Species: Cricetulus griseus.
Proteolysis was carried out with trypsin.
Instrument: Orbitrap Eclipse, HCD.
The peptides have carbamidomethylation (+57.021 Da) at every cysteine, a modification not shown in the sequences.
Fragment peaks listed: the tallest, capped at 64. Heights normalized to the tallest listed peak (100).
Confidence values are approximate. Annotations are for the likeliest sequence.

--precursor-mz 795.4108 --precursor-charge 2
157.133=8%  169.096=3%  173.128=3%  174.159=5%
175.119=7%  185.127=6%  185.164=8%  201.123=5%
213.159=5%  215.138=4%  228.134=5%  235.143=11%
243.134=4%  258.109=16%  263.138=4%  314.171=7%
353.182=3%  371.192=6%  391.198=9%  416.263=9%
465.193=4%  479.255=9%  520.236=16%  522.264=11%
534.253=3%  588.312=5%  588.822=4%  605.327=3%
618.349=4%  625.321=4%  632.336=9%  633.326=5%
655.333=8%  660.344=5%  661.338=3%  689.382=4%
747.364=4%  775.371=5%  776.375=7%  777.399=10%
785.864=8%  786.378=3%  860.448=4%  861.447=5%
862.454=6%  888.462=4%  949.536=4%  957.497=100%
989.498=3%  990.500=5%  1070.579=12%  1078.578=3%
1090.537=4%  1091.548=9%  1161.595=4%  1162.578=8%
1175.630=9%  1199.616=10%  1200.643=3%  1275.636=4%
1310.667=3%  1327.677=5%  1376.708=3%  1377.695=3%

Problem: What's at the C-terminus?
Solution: R = arginine.

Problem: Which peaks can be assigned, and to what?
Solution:
- y1 +R, 175.119
- y4 +GAL, 416.263
- y6 +TD, 632.336
- y7 +D, 747.364
- y8 +L, 860.448
- y9 +P, 957.497
- y9²⁺, 479.255
- y10 +L, 1070.579
- y11 +E, 1199.616
- y12 +Q, 1327.677
- b2 +YV, 263.138
- b3 +Q, 391.198
- b4 +E, 520.236
- b5 +L, 633.326
- y12-NH3, 1310.667
- y12-H2O²⁺, 655.333
- a2, 235.143
- a5, 605.327
- internal AL-CO, 157.133
- internal AL, 185.127
- internal EL-CO, 215.138
- internal VQ, 228.134
- internal EL, 243.134
- internal QE, 258.109
- internal QEL-H2O, 353.182
- internal QEL, 371.192

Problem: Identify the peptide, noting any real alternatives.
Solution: YVQELPLDTDGALR
Certainty: very high, 99%